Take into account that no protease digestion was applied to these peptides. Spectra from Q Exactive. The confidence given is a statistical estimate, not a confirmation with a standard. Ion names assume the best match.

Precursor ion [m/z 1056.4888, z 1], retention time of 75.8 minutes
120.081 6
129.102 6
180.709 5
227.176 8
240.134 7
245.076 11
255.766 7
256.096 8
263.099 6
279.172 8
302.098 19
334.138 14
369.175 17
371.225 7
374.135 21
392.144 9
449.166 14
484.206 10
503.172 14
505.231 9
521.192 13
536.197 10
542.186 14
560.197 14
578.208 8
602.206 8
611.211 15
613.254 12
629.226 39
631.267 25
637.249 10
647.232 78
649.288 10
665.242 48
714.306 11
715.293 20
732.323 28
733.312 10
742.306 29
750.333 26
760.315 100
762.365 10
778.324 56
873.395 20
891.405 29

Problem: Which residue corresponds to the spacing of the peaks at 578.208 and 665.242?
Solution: The gap comes to 87.034. The residue that fits is serine (S), residue mass 87.032.

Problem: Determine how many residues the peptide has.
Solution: Residue count: 9.

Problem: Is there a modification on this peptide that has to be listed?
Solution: The answer is no.

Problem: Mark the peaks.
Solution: 279.172 y2 | 392.144 b3 | 521.192 b4 | 578.208 b5 | 665.242 b6 | 778.324 b7 | 891.405 b8 | 762.365 y7-H2O | 503.172 b4-H2O | 560.197 b5-H2O | 647.232 b6-H2O | 760.315 b7-H2O | 873.395 b8-H2O | 637.249 a6 | 750.333 a7 | 227.176 int(II) | 245.076 int(DE) | 302.098 int(DEG) | 371.225 int(GSII) | 449.166 int(FDEG) | 120.081 immonium F

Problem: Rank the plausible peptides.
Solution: EFDEGSIIF (confidence 0.99)

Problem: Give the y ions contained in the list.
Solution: y2.

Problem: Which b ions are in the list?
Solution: b3, b4, b5, b6, b7 and b8.

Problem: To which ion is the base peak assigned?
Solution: The peak at m/z 760.315 is b7-H2O: the first 7 residues (EFDEGSI), charge 1+ after loss of water.